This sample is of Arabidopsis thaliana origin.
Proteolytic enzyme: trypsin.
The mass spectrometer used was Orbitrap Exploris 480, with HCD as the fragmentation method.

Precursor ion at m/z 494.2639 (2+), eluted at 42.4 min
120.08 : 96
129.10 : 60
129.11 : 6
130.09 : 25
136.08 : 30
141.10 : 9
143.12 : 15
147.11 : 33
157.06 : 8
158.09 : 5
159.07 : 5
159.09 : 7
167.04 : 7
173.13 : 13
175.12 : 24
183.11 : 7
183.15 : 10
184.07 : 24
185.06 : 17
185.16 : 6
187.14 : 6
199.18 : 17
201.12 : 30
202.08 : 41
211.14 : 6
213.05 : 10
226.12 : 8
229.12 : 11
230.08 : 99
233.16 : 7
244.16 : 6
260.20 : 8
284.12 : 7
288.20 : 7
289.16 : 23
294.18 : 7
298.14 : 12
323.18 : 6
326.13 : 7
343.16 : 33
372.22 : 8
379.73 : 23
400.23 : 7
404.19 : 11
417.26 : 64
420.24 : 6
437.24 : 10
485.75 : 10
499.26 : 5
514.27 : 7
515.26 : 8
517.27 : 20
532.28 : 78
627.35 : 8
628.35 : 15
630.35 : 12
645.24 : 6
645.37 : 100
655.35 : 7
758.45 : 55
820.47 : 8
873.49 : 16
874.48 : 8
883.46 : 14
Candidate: NDLLDNRK
P(correct): 0.99
Modifications: none; Elemental formula: C40H70N14O15; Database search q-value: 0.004; Measured neutral mass: 986.513 Da; Cleavage: one end was not made by the enzyme; Stretches of unproven order: N6-R7
Annotation:
120.08 : 96 = none
129.10 : 60 = y1-H2O
129.11 : 6 = immonium R
130.09 : 25 = y1-NH3
136.08 : 30 = none
141.10 : 9 = none
143.12 : 15 = none
147.11 : 33 = y1
157.06 : 8 = none
158.09 : 5 = none
159.07 : 5 = none
159.09 : 7 = none
167.04 : 7 = none
173.13 : 13 = none
175.12 : 24 = none
183.11 : 7 = none
183.15 : 10 = none
184.07 : 24 = none
185.06 : 17 = none
185.16 : 6 = none
187.14 : 6 = none
199.18 : 17 = none
201.12 : 30 = internal DL-CO
202.08 : 41 = a2
211.14 : 6 = none
213.05 : 10 = b2-NH3
226.12 : 8 = none
229.12 : 11 = internal DL
230.08 : 99 = b2
233.16 : 7 = none
244.16 : 6 = none
260.20 : 8 = none
284.12 : 7 = none
288.20 : 7 = none
289.16 : 23 = none
294.18 : 7 = none
298.14 : 12 = none
323.18 : 6 = y5^2
326.13 : 7 = b3-NH3
343.16 : 33 = b3
372.22 : 8 = none
379.73 : 23 = y6^2
400.23 : 7 = y3-NH3
404.19 : 11 = none
417.26 : 64 = y3
420.24 : 6 = none
437.24 : 10 = y7^2
485.75 : 10 = parent-NH3^2
499.26 : 5 = internal LDNR
514.27 : 7 = y4-H2O
515.26 : 8 = y4-NH3
517.27 : 20 = none
532.28 : 78 = y4
627.35 : 8 = none
628.35 : 15 = none
630.35 : 12 = none
645.24 : 6 = none
645.37 : 100 = y5
655.35 : 7 = none
758.45 : 55 = y6
820.47 : 8 = none
873.49 : 16 = none
874.48 : 8 = none
883.46 : 14 = none